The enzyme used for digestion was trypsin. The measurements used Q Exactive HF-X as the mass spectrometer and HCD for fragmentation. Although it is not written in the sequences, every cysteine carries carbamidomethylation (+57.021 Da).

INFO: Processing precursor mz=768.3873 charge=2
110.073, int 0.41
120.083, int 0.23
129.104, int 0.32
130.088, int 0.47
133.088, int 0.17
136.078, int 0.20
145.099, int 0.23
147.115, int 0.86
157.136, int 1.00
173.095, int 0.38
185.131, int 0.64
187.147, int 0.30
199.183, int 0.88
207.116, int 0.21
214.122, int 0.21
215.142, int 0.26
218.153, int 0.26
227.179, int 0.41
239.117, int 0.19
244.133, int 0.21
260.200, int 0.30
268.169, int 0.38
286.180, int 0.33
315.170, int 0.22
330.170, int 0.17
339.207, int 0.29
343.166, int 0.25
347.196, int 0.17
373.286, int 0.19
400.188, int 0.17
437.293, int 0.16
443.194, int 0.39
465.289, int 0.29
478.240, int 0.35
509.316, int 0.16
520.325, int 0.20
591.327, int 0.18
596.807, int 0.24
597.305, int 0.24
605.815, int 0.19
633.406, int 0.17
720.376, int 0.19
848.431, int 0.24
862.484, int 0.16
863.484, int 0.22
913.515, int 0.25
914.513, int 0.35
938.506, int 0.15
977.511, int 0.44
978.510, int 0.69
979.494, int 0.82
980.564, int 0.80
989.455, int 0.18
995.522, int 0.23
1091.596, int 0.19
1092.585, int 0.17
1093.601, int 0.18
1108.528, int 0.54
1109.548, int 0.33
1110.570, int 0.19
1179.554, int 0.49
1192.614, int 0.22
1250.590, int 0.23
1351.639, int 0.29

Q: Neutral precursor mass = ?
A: Applying (m/z − 1.00728) × 2 yields 1534.760 Da.

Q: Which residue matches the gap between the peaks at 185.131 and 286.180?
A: The residue matching the gap of 101.049 is threonine (T), residue mass 101.048.

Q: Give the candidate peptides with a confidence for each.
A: AITAAEMQEIMEAK
Chance of being right: 0.99
Runners-up: -

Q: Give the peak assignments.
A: 129.104 y1-H2O+, 130.088 y1-NH3+, 147.115 y1+, 157.136 a2+, 185.131 b2+, 218.153 y2+, 244.133 internal-TAA, 268.169 b3-H2O+, 286.180 b3+, 330.170 y3-NH3+, 339.207 b4-H2O+, 347.196 y3+, 478.240 y4+, 591.327 y5+, 720.376 y6+, 848.431 y7+, 1179.554 y10+, 1250.590 y11+, 1351.639 y12+
Likely also present: IITHPNFNGNTLDNDIM[Oxidation]LIK (3+), giving 227.179 b2+, 260.200 y2+, 373.286 y3+, 465.289 b4+, 520.325 y4+, 633.406 y5+, 862.484 y7+, 977.511 y8+